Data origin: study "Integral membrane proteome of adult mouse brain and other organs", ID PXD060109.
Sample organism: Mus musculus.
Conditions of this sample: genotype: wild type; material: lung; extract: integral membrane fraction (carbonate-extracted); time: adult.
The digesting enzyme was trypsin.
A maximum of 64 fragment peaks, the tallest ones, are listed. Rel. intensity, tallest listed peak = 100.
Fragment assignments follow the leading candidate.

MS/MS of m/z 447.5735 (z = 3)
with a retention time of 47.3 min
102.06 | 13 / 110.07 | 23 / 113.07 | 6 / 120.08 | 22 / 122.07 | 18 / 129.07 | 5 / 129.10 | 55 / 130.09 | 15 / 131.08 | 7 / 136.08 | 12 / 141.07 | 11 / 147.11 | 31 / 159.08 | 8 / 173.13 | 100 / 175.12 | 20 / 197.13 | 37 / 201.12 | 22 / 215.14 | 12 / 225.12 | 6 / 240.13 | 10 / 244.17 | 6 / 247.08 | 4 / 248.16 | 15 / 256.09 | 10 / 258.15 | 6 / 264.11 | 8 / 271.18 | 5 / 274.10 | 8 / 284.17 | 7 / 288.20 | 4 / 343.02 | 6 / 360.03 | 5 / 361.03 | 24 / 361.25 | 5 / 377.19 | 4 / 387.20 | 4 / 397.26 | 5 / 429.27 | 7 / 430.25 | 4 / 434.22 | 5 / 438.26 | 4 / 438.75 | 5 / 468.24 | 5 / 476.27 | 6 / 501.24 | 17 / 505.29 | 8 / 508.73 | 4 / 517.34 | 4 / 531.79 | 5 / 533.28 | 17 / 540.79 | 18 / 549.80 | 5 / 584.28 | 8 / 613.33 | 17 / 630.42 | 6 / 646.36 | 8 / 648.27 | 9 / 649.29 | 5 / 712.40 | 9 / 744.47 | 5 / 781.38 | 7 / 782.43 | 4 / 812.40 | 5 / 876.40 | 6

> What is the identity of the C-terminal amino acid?
Lysine [K].

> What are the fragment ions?
* 147.11 = y1
* 284.17 = y2
* 397.26 = y3
* 613.33 = y5
* 712.40 = y6
* 549.80 = y9(2+)
* 129.10 = y1-H2O
* 130.09 = y1-NH3
* 476.27 = y8-H2O(2+)
* 540.79 = y9-H2O(2+)
* 225.12 = b2-H2O
* 102.06 = a1
* 215.14 = a2
* 110.07 = immonium H

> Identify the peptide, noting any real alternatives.
ELEEKVSELHK - 99%